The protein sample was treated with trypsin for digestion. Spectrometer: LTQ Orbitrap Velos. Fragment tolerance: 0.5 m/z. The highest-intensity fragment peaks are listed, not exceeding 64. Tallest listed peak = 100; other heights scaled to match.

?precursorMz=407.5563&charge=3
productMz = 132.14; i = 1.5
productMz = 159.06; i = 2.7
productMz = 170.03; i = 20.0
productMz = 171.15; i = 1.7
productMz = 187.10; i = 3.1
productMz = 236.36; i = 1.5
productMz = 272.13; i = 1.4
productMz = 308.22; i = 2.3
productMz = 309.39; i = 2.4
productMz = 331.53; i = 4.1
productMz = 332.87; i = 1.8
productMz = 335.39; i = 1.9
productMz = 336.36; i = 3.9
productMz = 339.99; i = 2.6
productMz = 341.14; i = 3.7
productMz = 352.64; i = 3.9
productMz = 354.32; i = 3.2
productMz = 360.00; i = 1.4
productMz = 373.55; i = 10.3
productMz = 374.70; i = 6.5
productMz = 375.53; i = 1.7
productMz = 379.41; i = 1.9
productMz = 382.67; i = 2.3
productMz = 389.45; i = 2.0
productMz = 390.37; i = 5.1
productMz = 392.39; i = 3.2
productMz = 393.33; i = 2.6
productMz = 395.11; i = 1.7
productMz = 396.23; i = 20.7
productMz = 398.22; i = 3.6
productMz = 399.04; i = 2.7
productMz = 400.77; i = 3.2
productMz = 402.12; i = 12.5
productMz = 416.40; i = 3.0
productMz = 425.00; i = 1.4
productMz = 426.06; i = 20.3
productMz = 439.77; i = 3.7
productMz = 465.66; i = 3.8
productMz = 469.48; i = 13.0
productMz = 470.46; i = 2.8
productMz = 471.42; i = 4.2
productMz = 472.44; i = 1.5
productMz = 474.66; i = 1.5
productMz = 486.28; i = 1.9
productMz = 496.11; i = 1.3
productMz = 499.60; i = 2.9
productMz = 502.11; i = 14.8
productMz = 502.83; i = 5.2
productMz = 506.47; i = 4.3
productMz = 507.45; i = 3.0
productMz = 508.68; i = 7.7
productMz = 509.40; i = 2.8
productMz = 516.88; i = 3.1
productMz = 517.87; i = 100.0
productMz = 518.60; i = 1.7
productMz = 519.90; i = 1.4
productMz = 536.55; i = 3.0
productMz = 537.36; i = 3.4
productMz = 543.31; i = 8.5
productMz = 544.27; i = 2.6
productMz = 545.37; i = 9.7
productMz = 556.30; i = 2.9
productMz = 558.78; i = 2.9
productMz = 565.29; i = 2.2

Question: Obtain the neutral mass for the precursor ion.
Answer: Multiplying (m/z − 1.00728) by 3 gives a neutral mass of 1219.647 Da.

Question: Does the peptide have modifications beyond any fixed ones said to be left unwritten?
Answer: None to report.

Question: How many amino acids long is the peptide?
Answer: 11 residues long.

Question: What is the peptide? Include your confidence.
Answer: WPSGIHGLPTR
Estimated confidence: confident

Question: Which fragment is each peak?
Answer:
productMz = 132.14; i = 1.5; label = unknown
productMz = 159.06; i = 2.7; label = unknown
productMz = 170.03; i = 20.0; label = unknown
productMz = 171.15; i = 1.7; label = unknown
productMz = 187.10; i = 3.1; label = unknown
productMz = 236.36; i = 1.5; label = unknown
productMz = 272.13; i = 1.4; label = unknown
productMz = 308.22; i = 2.3; label = unknown
productMz = 309.39; i = 2.4; label = unknown
productMz = 331.53; i = 4.1; label = unknown
productMz = 332.87; i = 1.8; label = unknown
productMz = 335.39; i = 1.9; label = unknown
productMz = 336.36; i = 3.9; label = unknown
productMz = 339.99; i = 2.6; label = unknown
productMz = 341.14; i = 3.7; label = unknown
productMz = 352.64; i = 3.9; label = unknown
productMz = 354.32; i = 3.2; label = unknown
productMz = 360.00; i = 1.4; label = unknown
productMz = 373.55; i = 10.3; label = unknown
productMz = 374.70; i = 6.5; label = unknown
productMz = 375.53; i = 1.7; label = unknown
productMz = 379.41; i = 1.9; label = unknown
productMz = 382.67; i = 2.3; label = unknown
productMz = 389.45; i = 2.0; label = unknown
productMz = 390.37; i = 5.1; label = unknown
productMz = 392.39; i = 3.2; label = unknown
productMz = 393.33; i = 2.6; label = unknown
productMz = 395.11; i = 1.7; label = unknown
productMz = 396.23; i = 20.7; label = unknown
productMz = 398.22; i = 3.6; label = unknown
productMz = 399.04; i = 2.7; label = unknown
productMz = 400.77; i = 3.2; label = unknown
productMz = 402.12; i = 12.5; label = unknown
productMz = 416.40; i = 3.0; label = unknown
productMz = 425.00; i = 1.4; label = unknown
productMz = 426.06; i = 20.3; label = y(8)²⁺
productMz = 439.77; i = 3.7; label = unknown
productMz = 465.66; i = 3.8; label = unknown
productMz = 469.48; i = 13.0; label = y(9)²⁺
productMz = 470.46; i = 2.8; label = unknown
productMz = 471.42; i = 4.2; label = unknown
productMz = 472.44; i = 1.5; label = unknown
productMz = 474.66; i = 1.5; label = unknown
productMz = 486.28; i = 1.9; label = unknown
productMz = 496.11; i = 1.3; label = unknown
productMz = 499.60; i = 2.9; label = unknown
productMz = 502.11; i = 14.8; label = unknown
productMz = 502.83; i = 5.2; label = unknown
productMz = 506.47; i = 4.3; label = unknown
productMz = 507.45; i = 3.0; label = unknown
productMz = 508.68; i = 7.7; label = unknown
productMz = 509.40; i = 2.8; label = unknown
productMz = 516.88; i = 3.1; label = unknown
productMz = 517.87; i = 100.0; label = y(10)²⁺
productMz = 518.60; i = 1.7; label = unknown
productMz = 519.90; i = 1.4; label = unknown
productMz = 536.55; i = 3.0; label = unknown
productMz = 537.36; i = 3.4; label = unknown
productMz = 543.31; i = 8.5; label = y(5)
productMz = 544.27; i = 2.6; label = y(5) M+1
productMz = 545.37; i = 9.7; label = unknown
productMz = 556.30; i = 2.9; label = unknown
productMz = 558.78; i = 2.9; label = unknown
productMz = 565.29; i = 2.2; label = unknown